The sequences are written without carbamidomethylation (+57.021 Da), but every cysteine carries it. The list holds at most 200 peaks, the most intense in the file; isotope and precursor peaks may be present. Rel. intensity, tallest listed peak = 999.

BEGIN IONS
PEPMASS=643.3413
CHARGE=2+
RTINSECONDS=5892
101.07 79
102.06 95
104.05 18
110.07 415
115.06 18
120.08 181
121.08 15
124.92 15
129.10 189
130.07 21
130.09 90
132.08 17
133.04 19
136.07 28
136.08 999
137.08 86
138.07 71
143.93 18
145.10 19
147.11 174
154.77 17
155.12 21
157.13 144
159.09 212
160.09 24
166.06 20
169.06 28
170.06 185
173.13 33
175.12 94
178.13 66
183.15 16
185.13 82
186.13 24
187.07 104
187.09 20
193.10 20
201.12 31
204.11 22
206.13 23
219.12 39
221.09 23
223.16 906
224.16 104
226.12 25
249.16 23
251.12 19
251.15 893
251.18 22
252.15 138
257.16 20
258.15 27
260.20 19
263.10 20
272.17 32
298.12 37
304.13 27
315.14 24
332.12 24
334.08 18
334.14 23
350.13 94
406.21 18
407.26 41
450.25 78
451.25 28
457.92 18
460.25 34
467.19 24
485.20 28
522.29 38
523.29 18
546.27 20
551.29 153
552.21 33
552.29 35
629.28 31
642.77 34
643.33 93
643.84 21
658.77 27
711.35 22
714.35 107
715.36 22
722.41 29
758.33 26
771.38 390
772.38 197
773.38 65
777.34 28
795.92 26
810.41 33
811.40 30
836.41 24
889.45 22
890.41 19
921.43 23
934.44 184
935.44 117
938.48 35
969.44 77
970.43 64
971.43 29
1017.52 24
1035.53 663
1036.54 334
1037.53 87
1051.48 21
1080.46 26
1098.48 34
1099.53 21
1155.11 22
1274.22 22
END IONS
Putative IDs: {"HLPSETVDFLK": "firm, 99%"}
Theoretical neutral mass: 1284.6714 Da
Mass error: -2.6 ppm
Explained intensity: 46%
Cleavages seen: 7 of 10
Source protein: Apolipoprotein D (APOD, F7FST1)
Protein positions: 154-164
Organism: Macaca mulatta
Peak annotations:
a2+	223.16
b2+	251.15
y9+	1035.53
Imm-H	110.07
y9+ M+1	1036.54
y1-H2O+	129.10
Imm-F	120.08
y1+	147.11
b2+ M+1	252.15
a2+ M+1	224.16
Imm-E	102.06
y1-NH3+	130.09
y3+	407.26
y4+	522.29
y8+	938.48
int TV-CO	173.13
int TV	201.12
int PSETVD	629.28
y6+	722.41
y9-H2O+	1017.52
b5-H2O+	546.27
int DF	263.10
y2+	260.20
Imm-F M+1	121.08

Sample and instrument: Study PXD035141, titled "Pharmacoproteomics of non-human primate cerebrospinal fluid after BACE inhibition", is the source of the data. Material from Macaca mulatta was analysed. The proteins underwent trypsin digestion. Tandem mass spectra were obtained on Q Exactive by means of HCD fragmentation.